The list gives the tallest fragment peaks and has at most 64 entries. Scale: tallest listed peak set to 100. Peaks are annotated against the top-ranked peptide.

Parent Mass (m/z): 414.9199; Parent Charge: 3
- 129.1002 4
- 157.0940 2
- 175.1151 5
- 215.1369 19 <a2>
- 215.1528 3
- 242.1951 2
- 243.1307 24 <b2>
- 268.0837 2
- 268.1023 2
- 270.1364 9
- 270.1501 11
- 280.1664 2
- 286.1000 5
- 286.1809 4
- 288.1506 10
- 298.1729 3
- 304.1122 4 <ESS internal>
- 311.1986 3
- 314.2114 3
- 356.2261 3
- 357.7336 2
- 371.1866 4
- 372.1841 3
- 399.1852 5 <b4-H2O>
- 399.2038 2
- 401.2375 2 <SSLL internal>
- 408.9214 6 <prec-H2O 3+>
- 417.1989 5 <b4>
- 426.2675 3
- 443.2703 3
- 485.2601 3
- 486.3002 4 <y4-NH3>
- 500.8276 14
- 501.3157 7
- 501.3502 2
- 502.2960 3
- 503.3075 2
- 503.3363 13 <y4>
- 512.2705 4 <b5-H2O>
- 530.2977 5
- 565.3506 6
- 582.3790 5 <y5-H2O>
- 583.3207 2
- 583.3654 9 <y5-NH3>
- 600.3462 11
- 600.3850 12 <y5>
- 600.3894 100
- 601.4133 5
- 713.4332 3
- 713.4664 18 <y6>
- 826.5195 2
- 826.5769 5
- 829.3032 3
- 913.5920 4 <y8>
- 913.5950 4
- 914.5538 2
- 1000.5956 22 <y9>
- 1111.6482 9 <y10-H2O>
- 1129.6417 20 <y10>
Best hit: IESSLLPSLKR
Match probability: 99%
Elemental formula: C55H99N15O17
Calculated monoisotopic mass: 1241.7343 Da
Explained intensity: 41%
Cleavages seen: 7 of 10
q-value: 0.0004
Stretches of unproven order: S8-R11

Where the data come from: Digested with trypsin.